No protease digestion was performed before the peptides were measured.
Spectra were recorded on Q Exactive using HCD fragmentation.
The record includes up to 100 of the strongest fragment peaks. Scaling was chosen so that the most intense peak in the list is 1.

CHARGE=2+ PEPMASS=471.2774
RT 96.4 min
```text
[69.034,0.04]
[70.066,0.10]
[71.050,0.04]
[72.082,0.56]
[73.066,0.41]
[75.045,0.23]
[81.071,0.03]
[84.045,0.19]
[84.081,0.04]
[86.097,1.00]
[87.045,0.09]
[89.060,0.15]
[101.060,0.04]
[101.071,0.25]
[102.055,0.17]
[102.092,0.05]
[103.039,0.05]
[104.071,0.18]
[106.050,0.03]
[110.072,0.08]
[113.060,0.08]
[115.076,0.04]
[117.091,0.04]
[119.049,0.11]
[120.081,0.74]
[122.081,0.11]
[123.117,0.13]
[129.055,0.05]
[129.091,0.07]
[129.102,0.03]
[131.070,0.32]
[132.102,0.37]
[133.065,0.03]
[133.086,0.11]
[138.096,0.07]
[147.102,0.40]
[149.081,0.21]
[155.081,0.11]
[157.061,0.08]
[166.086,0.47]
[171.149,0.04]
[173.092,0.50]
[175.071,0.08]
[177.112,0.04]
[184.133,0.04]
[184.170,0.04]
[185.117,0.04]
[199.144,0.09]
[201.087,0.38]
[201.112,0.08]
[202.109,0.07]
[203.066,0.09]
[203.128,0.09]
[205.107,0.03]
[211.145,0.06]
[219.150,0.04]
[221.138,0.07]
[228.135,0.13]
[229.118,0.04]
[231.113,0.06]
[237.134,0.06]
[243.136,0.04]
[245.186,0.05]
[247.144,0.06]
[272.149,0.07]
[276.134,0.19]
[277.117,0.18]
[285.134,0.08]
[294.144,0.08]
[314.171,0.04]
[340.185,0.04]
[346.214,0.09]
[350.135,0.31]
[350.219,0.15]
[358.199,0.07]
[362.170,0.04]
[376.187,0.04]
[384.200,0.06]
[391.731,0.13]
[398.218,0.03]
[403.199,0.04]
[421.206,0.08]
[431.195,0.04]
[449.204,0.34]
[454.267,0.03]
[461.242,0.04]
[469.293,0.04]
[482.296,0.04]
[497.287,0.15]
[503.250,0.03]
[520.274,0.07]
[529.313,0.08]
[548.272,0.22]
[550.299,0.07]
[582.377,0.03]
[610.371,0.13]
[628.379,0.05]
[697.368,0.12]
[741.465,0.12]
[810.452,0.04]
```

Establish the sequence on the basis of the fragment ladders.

The precursor sits at m/z 471.2774 with charge 2+, so the neutral mass is 940.540 Da.

y series, C-terminal residue first, counted from water plus a proton (19.018):
y1 132.102: +113.084 = L/I
y2 245.186: +113.084 = L/I
y4 529.313: +284.127 = maybe F + H; order not shown
y5 628.379: +99.066 = V
y6 741.465: +113.086 = L/I
MH+ minus the last y ion: 200.08 = maybe A + E; order not shown

b series, read from the N-terminus, starting from a proton (1.007):
b2 201.087: +200.080 = maybe A + E, or C + P; order not shown
b3 314.171: +113.084 = L/I
b5 550.299: +236.128 = maybe H + V; order not shown
b6 697.368: +147.069 = F
b7 810.452: +113.084 = L/I
MH+ less water exceeds the last b ion by 113.08, corresponding to L/I

From b 550.299, y 529.313 and the neutral mass: 137.06 = H

These steps get as far as [200.080 Da]LVHFLL, leaving the gaps open. Each L may be isoleucine.

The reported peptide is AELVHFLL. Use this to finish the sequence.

- AE: calculated 200.080, observed 200.080
Total: 940.538 Da calculated, 940.540 Da from the precursor.

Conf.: 0.99
Peak labels: 72.082 (imm(V)), 84.045 (imm(E-H2O)), 86.097 (imm(L/I)), 102.055 (imm(E)), 110.072 (imm(H)), 120.081 (imm(F)), 132.102 (y1+), 173.092 (a2+), 201.087 (b2+), 245.186 (y2+), 314.171 (b3+), 340.185 (b6-H2O++), 350.219 (int LVH), 384.200 (int VHF), 398.218 (int HFL), 497.287 (int LVHF), 529.313 (y4+), 550.299 (b5+), 628.379 (y5+), 697.368 (b6+), 741.465 (y6+), 810.452 (b7+)